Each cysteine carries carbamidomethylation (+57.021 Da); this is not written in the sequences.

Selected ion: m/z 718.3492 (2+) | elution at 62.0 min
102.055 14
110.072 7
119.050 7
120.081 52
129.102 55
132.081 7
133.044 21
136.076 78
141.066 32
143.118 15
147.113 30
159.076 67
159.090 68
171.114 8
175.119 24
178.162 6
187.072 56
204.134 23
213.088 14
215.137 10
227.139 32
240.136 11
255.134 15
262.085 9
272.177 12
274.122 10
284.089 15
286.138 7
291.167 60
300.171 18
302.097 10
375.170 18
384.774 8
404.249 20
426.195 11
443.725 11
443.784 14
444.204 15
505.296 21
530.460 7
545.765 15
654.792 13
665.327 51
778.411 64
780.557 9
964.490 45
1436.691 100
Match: GEDGLWLCTLSGK
Estimated confidence: 0.99
Lower-ranked matches: none
Molecular formula: C62H98N16O21S; Bond coverage: 10 of 12; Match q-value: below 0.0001; Neutral mass: 1434.684 Da; Residues the ladder does not order: G1-E2, G4-L5
Peak assignments:
imm E	102.055
y1-H2O+	129.102
imm C(cam)	133.044
GL-CO internal	143.118
y1+	147.113
a2+	159.076
imm W	159.090
GL internal	171.114
b2+	187.072
y2+	204.134
TL internal	215.137
CT internal	262.085
LW-CO internal	272.177
LC internal	274.122
b3-H2O+	284.089
DGL internal	286.138
y3+	291.167
LW internal	300.171
b3+	302.097
LCT internal	375.170
y4+	404.249
y5+	505.296
y6+	665.327
y7+	778.411
y8+	964.490

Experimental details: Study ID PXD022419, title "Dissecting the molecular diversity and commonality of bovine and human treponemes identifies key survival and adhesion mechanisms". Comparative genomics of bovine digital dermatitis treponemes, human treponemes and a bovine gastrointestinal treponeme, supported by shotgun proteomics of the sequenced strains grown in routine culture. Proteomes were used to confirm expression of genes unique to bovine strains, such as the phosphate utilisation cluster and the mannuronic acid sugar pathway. Sample details: material: cell pellet. Proteolysis was carried out with trypsin. For these measurements the instrument was Q Exactive.